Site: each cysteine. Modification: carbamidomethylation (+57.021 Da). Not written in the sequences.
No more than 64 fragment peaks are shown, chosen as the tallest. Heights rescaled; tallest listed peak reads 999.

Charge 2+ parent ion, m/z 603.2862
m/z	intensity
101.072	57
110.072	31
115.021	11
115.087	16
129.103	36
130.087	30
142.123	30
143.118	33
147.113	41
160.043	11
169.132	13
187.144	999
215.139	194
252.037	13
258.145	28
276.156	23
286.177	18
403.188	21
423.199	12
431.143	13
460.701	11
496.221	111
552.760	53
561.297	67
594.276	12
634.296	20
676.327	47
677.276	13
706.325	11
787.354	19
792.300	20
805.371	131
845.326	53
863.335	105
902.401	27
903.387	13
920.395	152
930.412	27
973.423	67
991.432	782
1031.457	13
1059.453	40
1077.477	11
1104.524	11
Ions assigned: 147.113: y1 +K, 276.156: y2 +E, 561.297: y4 +RE, 676.327: y5 +D, 805.371: y6 +E, 403.188: y6++, 920.395: y7 +D, 460.701: y7++, 991.432: y8 +A, 496.221: y8++, 1104.524: y9 +I, 552.760: y9++, 215.139: b2 +TI, 286.177: b3 +A, 930.412: b8, 1059.453: b9 +E, 129.103: y1-H2O, 130.087: y1-NH3, 258.145: y2-H2O, 787.354: y6-H2O, 973.423: y8-H2O, 187.144: a2, 1031.457: a9, 594.276: prec-H2O++, 431.143: internal ADED
First choice: TIADEDREEK [0.99]
Error: +0.6 ppm
Matched intensity: 85%
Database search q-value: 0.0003
Residues whose order the peaks leave open: R7-E8

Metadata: The sample was digested using trypsin. Acquisition details: instrument Q Exactive, fragmentation HCD.